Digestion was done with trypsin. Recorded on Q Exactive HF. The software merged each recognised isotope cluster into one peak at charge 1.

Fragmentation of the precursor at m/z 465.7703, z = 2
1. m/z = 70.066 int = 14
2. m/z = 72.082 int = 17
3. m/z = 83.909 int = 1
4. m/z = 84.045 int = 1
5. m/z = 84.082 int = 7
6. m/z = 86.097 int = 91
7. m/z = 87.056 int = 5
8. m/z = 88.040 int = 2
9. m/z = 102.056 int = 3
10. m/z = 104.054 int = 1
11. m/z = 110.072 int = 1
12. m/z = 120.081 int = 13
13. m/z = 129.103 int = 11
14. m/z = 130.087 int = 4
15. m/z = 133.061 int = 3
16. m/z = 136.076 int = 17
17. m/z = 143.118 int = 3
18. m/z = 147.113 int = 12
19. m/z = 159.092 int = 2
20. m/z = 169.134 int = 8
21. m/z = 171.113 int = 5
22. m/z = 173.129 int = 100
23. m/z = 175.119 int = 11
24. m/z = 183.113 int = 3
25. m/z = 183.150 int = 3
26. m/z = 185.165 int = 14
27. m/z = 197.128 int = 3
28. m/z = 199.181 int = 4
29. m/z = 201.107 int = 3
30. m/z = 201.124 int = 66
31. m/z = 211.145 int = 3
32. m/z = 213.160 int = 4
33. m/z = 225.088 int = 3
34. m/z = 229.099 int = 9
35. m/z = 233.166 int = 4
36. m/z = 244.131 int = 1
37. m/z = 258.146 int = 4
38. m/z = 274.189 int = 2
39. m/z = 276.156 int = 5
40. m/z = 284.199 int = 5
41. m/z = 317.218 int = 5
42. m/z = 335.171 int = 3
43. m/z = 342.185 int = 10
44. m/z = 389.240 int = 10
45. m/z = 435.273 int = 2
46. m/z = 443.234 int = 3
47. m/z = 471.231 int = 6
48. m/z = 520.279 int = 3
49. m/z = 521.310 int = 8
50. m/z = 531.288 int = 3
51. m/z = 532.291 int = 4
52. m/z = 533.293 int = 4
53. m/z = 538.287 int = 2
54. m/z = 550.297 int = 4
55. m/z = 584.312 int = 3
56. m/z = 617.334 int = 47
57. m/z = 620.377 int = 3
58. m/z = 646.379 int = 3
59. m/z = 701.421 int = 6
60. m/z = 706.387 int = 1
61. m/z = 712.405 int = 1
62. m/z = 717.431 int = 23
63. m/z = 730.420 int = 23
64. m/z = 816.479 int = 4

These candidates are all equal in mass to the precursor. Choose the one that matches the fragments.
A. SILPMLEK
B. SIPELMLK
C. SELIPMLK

Candidate A. Matches among the b and y ions: 7 for A, 3 for B and 1 for C.

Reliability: 99%
Fragment assignments: 147.113 -> y1+, 276.156 -> y2+, 389.240 -> y3+, 520.279 -> y4+, 617.334 -> y5+, 730.420 -> y6+, 201.124 -> b2+, 129.103 -> y1-H2O+, 130.087 -> y1-NH3+, 258.146 -> y2-H2O+, 712.405 -> y6-H2O+, 183.113 -> b2-H2O+, 173.129 -> a2+, 183.150 -> internal LP-CO, 201.107 -> internal PM-CO, 211.145 -> internal LP, 229.099 -> internal PM, 342.185 -> internal LPM, 471.231 -> internal PMLE, 70.066 -> imm. P, 84.045 -> imm. E-H2O, 84.082 -> imm. K-NH3, 86.097 -> imm. L/I, 102.056 -> imm. E, 104.054 -> imm. M